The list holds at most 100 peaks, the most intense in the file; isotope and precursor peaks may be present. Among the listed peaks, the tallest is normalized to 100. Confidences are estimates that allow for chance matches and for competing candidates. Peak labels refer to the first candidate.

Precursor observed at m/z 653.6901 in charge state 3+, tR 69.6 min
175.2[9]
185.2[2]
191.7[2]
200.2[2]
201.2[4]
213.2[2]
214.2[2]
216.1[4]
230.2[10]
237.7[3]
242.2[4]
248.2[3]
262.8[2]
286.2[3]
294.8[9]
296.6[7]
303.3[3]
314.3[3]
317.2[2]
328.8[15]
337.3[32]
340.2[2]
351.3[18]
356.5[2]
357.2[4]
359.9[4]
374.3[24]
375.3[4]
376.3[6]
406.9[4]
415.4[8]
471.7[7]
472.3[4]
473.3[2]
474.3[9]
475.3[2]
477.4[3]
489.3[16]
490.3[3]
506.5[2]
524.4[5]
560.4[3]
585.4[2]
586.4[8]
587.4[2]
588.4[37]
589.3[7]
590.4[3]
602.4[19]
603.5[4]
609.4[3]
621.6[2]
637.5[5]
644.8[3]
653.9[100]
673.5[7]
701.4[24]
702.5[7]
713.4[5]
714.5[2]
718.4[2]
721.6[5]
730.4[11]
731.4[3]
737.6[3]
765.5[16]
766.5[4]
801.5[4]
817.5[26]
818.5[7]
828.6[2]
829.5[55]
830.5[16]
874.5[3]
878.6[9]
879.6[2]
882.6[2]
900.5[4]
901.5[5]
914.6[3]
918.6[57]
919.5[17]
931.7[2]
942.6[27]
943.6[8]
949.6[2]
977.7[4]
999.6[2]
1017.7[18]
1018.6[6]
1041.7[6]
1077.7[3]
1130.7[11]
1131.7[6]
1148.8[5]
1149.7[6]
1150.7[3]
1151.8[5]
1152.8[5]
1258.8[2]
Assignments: y1 at 175.2, y2-NH3 at 286.2, b3++ at 294.8, y2 at 303.3, b4++ at 351.3, y3-NH3 at 357.2, y3 at 374.3, y3 isotope at 375.3, b5++ at 415.4, y4-NH3 at 472.3, b2 at 474.3, b2 isotope at 475.3, y4 at 489.3, y4 isotope at 490.3, a3 at 560.4, b3 at 588.4, b3 isotope at 589.3, y5 at 602.4, y5 isotope at 603.5, a4 at 673.5, b4 at 701.4, b4 isotope at 702.5, y6-NH3 at 713.4, y6-NH3 isotope at 714.5, y6 at 730.4, y6 isotope at 731.4, a5 at 801.5, y7 at 817.5, y7 isotope at 818.5, b5 at 829.5, b5 isotope at 830.5, y8-H2O at 900.5, y8-NH3 at 901.5, a6 at 914.6, y8 at 918.6, y8 isotope at 919.5, b6 at 942.6, b6 isotope at 943.6, y9-H2O at 999.6, y9 at 1017.7, y9 isotope at 1018.6, b7 at 1041.7, y10 at 1130.7, y10 isotope at 1131.7, y11 at 1258.8
Candidate peptides:
  [+229.1629]-PM[+15.9949]NIQLVTSQIDAQR: firm
PTMs: a TMT 6/10/11-plex tag on the N-terminus and oxidation on M2
Mass error: +1.4 ppm
Intensity explained: 60%
Source protein: THO complex subunit 4 (ALYREF, Q86V81)
Residues: 175-189
Taxon: Homo sapiens
Observed mass: 1958.048 Da
Residues the ladder does not order: P1-M2

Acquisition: The sample material stems from Homo sapiens. The protein sample was treated with trypsin for digestion. The mass spectrometer used was Orbitrap Fusion, with HCD as the fragmentation method. Fragment m/z values are accurate only to about 0.5.